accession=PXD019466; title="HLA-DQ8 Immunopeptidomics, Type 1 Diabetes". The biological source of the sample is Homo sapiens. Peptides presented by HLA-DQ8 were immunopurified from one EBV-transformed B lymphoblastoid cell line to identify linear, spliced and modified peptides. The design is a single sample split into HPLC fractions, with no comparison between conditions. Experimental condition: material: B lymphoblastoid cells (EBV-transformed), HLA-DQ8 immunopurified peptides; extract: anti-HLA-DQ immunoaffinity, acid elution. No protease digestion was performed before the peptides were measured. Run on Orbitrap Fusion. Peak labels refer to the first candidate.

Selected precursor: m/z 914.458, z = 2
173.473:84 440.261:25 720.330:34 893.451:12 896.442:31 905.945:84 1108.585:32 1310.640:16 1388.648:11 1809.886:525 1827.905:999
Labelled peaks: y4 = 440.261, b6 = 720.330, parent-NH3 2+ = 905.945, y11 = 1108.585, y13 = 1310.640, b13 = 1388.648, parent = 1827.905
Likeliest peptide: VRFDSDAASPRGEPRAP (0.60)
Observed mass: 1826.901 Da